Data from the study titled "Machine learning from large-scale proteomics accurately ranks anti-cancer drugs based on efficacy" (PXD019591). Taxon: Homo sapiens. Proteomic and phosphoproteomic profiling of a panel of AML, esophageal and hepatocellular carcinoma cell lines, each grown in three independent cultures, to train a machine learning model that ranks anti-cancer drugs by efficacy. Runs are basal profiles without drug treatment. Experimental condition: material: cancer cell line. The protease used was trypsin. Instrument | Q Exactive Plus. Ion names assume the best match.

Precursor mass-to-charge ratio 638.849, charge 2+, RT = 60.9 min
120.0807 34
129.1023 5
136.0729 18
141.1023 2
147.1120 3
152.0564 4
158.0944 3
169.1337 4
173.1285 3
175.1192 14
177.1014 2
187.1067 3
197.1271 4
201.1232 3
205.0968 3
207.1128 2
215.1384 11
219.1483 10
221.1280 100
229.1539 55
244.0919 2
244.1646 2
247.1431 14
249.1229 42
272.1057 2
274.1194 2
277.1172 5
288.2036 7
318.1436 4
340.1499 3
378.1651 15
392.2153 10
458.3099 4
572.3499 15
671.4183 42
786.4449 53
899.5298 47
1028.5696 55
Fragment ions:
175.12 → y1 +R
288.20 → y2 +L
458.31 → y4 +GI
572.35 → y5 +N
671.42 → y6 +V
786.44 → y7 +D
899.53 → y8 +I
1028.57 → y9 +E
249.12 → b2 +TF
378.17 → b3 +E
158.09 → y1-NH3
221.13 → a2
277.12 → int(FE)
120.08 → imm. F
Best match: TFEIDVNGILR
Conf.: 0.99
Formula: C57H93N15O18
Monoisotopic mass: 1275.6823 Da
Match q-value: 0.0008
Species: Homo sapiens
Observed mass: 1275.683 Da
Peptide ends: one end was not made by the enzyme
Order not shown by the fragments: T1-F2, G8-I9